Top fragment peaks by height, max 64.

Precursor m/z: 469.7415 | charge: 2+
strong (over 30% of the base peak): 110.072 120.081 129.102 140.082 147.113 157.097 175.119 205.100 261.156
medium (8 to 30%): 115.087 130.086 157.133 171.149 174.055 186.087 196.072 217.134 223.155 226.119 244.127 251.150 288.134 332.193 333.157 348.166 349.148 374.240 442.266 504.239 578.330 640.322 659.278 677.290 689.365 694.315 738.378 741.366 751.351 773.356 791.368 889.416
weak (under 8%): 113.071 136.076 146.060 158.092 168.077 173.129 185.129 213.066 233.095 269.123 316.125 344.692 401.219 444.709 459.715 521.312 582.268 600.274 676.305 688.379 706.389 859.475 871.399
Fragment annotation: {"y1": 147.113, "y2": 261.156, "y3": 374.240, "y4": 521.312, "y5": 578.330, "y6": 706.389, "b2": 233.095, "y1-H2O": 129.102, "y1-NH3": 130.086, "y2-NH3": 244.127, "y6-NH3": 689.365, "a2": 205.100, "a3": 333.157, "F immonium": 120.081}
Best match: TMQGFLNK (prob. 99%)
Modifications: none
Elemental formula: C41H67N11O12S
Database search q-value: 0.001
Order not fixed by the main ion series: T1-M2

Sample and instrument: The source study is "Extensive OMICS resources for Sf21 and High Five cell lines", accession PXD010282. Organisms in this study: Spodoptera frugiperda and Trichoplusia ni. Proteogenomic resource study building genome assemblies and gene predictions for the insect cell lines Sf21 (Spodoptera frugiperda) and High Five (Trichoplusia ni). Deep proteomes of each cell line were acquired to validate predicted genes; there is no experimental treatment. Experimental condition: strain: Sf21; material: cells; extract: tryptic peptides, high pH reversed-phase prefractionated; method: MaxQuant Andromeda peak list, HCD FTMS. The protein sample was treated with trypsin for digestion. Fragment peaks have been charge-reduced to 1+ wherever their charge could be determined.